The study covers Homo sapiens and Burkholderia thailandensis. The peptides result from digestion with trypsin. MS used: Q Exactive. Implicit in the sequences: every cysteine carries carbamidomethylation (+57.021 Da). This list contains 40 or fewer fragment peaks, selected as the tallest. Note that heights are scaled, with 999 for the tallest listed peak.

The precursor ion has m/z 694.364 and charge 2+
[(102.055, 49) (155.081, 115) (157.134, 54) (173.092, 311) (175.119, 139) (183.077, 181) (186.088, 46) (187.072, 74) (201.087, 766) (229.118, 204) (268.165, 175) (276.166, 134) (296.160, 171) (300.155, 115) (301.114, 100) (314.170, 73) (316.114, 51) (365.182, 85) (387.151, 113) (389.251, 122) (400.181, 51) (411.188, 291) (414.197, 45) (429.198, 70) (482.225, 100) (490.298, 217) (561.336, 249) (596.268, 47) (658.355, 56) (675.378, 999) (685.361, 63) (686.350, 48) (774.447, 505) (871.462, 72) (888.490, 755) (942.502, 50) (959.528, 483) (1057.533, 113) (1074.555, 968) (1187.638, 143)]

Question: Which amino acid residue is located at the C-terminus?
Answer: Arginine, R.

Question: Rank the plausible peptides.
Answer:
* EAIDANVNATLTR - 0.99

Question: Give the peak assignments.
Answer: 675.378 (y6), 1074.555 (y10), 201.087 (b2), 888.490 (y8), 774.447 (y7), 959.528 (y9), 173.092 (a2), 411.188 (b4-H2O), 561.336 (y5), 490.298 (y4), 229.118 (internal ID), 183.077 (b2-H2O), 296.160 (b3-H2O), 1187.638 (y11), 175.119 (y1), 276.166 (y2), 389.251 (y3), 300.155 (internal AID), 1057.533 (y10-NH3), 301.114 (internal DAN), 482.225 (b5-H2O), 187.072 (internal DA), 314.170 (b3), 871.462 (y8-NH3), 429.198 (b4), 685.361 (precursor-H2O++), 658.355 (y6-NH3), 400.181 (internal DANV), 942.502 (y9-NH3), 102.055 (a1), 596.268 (b6-H2O), 186.088 (internal AN), 414.197 (internal IDAN)

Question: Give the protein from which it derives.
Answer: Ysc84 actin-binding domain-containing protein (C7S16_6324, A0AAW9CLU6, Burkholderia thailandensis), residues 41 to 53.